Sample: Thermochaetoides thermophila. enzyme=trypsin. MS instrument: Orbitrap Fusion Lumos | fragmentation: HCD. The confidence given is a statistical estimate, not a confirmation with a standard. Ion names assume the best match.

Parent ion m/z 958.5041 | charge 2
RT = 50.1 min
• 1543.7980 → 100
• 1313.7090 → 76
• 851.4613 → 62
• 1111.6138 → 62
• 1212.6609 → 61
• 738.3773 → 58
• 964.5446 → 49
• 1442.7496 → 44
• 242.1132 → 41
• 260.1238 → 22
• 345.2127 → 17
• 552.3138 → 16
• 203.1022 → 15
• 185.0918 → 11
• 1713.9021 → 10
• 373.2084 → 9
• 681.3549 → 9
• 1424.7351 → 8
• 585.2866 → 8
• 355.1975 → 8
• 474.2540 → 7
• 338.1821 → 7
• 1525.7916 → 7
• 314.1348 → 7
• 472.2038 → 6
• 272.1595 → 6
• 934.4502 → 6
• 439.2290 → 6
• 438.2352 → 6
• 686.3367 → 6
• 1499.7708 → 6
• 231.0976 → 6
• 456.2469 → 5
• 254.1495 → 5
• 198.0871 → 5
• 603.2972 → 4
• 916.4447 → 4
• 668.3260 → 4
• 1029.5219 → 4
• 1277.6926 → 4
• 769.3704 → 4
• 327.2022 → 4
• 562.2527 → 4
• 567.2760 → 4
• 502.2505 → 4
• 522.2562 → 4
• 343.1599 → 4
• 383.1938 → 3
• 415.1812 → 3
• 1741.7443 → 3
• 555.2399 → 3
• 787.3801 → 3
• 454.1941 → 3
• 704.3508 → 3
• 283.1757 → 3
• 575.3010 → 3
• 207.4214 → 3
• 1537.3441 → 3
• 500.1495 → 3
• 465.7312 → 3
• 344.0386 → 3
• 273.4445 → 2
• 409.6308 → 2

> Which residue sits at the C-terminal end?
The residue is arginine (R).

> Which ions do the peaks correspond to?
{"185.09": "b2-18", "203.10": "b2", "231.10": "int(TE)", "242.11": "b3-18", "254.15": "int(TGI-18)", "260.12": "b3", "272.16": "int(TGI)", "338.18": "y2", "345.21": "a4", "355.20": "b4-18", "373.21": "b4", "439.23": "y3", "456.25": "b5-18", "474.25": "b5", "552.31": "y4", "575.30": "a6", "585.29": "b6-18", "603.30": "b6", "681.35": "y5", "686.34": "b7-18", "704.35": "b7", "738.38": "y6", "787.38": "b8-18", "851.46": "y7", "934.45": "b9-18", "964.54": "y8", "1111.61": "y9", "1212.66": "y10", "1313.71": "y11", "1424.74": "y12-18", "1442.75": "y12", "1525.79": "y13-18", "1543.80": "y13", "1713.90": "y15"}

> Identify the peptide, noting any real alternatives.
TTGITETTFIIGELTYR
Confidence in the match: 99%
Lower-ranked matches: none found

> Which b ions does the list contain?
b2, b3, b4, b5, b6 and b7.

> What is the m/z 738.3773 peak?
Peak m/z 738.3773 -> y6: the last 6 residues (GELTYR), charge 1+.